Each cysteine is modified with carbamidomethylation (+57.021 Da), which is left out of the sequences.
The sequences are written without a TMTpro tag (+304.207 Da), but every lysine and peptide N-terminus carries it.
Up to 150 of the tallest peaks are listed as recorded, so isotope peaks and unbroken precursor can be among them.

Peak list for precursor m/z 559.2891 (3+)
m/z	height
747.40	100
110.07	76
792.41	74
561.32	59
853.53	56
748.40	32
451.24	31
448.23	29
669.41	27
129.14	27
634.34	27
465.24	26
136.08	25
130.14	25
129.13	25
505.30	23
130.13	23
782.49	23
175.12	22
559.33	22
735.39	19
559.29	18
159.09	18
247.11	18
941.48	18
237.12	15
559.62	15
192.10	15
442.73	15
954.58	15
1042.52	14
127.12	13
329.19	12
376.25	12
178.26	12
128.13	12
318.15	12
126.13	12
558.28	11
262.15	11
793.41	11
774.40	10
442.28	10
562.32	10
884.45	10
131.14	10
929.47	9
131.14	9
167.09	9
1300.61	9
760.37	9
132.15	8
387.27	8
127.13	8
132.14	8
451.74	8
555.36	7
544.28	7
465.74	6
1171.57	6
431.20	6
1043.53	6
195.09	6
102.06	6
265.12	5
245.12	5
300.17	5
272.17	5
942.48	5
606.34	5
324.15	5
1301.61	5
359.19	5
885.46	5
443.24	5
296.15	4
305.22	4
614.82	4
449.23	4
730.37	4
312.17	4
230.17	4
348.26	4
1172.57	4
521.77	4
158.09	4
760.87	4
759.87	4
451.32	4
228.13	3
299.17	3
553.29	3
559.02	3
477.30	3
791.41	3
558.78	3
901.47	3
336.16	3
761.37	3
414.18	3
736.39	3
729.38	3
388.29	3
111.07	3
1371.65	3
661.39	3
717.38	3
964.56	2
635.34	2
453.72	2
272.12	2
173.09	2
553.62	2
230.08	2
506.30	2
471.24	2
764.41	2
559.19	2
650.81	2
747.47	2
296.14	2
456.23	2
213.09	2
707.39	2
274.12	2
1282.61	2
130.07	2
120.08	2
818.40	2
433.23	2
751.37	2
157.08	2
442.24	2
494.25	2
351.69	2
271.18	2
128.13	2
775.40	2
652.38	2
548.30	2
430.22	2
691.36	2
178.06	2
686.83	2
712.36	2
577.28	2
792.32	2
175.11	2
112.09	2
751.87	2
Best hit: AEETGHWLWSR
Chance of being right: 0.99
Other contenders: n/a
Modified residues: only the fixed ones; Chemical formula: C70[13C]7H111N19[15N]2O21; Explained intensity: 69%; Backbone bonds with an ion: 10 of 10; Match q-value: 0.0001
Peak identities:
mz,ion
747.40,y5
110.07,immonium H
792.41,b5
561.32,y4
748.40,y5 isotope
448.23,y3
129.14,reporter ion
634.34,b3
465.24,b6++
130.14,reporter ion
129.13,reporter ion
505.30,b2
130.13,reporter ion
175.12,y1
735.39,b4
559.29,precursor+++
159.09,immonium W
941.48,y7
559.62,precursor+++ isotope
442.73,y6++
1042.52,y8
127.12,reporter ion
376.25,b1
128.13,reporter ion
126.13,reporter ion
262.15,y2
793.41,b5 isotope
774.40,b5-H2O
562.32,y4 isotope
884.45,y6
131.14,reporter ion
929.47,b6
131.14,reporter ion
167.09,internal GH-CO
1300.61,y10
132.15,reporter ion
127.13,reporter ion
132.14,reporter ion
465.74,b6++ isotope
1171.57,y9
431.20,y3-NH3
1043.53,y8 isotope
195.09,internal GH
102.06,immonium E
245.12,y2-NH3
300.17,internal WL
272.17,internal WL-CO
942.48,y7 isotope
606.34,a3
324.15,internal HW
1301.61,y10 isotope
885.46,y6 isotope
443.24,y6++ isotope
296.15,internal HW-CO
305.22,whole tag
614.82,b8++
449.23,y3 isotope
730.37,y5-NH3
348.26,a1
1172.57,y9 isotope
521.77,y8++
158.09,y1-NH3
553.29,precursor-H2O+++
477.30,a2
901.47,a6
736.39,b4 isotope
729.38,y5-H2O
111.07,immonium H isotope
717.38,b4-H2O
635.34,b3 isotope
553.62,precursor-H2O+++ isotope
506.30,b2 isotope
471.24,y7++
764.41,a5
650.81,y10++
296.14,internal TGH
456.23,b6-H2O++
707.39,a4
274.12,internal WS
1282.61,y10-H2O
494.25,internal GHWL
128.13,reporter ion
775.40,b5-H2O isotope
430.22,y3-H2O
577.28,y9-H2O++
112.09,immonium R-NH3

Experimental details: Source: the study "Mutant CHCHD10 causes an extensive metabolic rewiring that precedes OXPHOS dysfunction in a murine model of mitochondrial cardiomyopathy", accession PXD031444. Sample organism: Mus musculus. The sample: material: heart. Digestion was done with trypsin. Instrument used: Orbitrap Fusion Lumos. Fragmentation used: HCD.